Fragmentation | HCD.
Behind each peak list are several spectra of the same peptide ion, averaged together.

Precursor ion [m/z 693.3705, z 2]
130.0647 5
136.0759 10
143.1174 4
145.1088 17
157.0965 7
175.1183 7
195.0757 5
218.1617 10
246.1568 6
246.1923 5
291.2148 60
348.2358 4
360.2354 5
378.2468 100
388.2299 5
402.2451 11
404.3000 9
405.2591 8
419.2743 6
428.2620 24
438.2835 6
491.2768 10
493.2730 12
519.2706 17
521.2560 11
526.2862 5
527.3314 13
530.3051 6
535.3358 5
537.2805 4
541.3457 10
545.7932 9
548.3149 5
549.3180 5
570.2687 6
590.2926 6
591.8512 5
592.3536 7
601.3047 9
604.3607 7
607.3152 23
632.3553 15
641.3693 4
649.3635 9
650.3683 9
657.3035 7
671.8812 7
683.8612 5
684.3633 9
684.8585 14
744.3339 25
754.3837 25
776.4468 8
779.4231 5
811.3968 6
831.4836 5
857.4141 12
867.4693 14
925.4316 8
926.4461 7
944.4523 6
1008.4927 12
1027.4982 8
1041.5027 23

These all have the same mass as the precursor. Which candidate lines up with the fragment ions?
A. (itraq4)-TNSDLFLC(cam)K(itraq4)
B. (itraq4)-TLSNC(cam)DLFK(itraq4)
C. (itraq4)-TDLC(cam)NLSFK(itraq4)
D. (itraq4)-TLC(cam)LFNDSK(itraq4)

Answer: D
The b and y ions that match come to 2 for A, 4 for B, 3 for C and 12 for D.

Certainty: 99%
Fragment annotation:
- tag ion, 145.11
- a1, 218.16
- b1, 246.16
- y1, 291.21
- y2-H2O, 360.24
- y2, 378.25
- a3, 491.28
- y3, 493.27
- b3, 519.27
- y4-NH3, 590.29
- a4, 604.36
- y4, 607.32
- b4, 632.36
- p-H2O++, 684.36
- p-NH3++, 684.86
- y5, 754.38
- b5, 779.42
- y6, 867.47
- b7, 1008.49
- y7, 1027.50